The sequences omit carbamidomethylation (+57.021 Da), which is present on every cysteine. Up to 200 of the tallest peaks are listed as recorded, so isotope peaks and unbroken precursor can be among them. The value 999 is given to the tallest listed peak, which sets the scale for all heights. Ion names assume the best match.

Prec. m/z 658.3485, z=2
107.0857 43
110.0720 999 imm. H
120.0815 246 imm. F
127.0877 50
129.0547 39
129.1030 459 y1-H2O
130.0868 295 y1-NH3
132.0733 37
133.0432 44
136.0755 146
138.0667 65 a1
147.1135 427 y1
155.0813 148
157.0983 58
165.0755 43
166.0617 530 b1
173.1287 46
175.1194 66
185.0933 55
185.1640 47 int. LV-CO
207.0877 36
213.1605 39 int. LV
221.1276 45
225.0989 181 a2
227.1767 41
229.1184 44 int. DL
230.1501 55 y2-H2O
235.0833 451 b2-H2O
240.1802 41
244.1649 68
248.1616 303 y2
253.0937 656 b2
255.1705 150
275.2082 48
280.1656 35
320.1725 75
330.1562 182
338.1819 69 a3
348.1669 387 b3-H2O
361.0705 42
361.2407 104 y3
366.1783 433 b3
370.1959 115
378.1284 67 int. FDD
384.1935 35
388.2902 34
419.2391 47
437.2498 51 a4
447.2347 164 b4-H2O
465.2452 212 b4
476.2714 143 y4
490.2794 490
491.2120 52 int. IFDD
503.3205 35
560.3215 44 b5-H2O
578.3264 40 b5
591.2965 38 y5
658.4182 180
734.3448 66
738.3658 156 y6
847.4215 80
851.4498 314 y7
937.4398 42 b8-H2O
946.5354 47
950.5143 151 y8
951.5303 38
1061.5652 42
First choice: (+27.99)-HSLVIFDDLTK (probable, 85%)
Chemical formula: C60H94N14O19
Bonds covered: 10 of 10
Species: Sordaria macrospora
Measured neutral mass: 1314.682 Da
Residues the ladder does not order: none

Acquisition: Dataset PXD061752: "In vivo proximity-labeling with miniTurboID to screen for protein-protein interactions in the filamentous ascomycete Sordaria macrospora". Sample from Sordaria macrospora. Sample details: material: mycelium, biotin affinity-enriched proteins; medium: Biomalt maize medium. The proteins underwent trypsin digestion. MS/MS acquired on Q Exactive HF. Processing: isotope clusters collapsed and converted to charge 1; other peaks left as measured.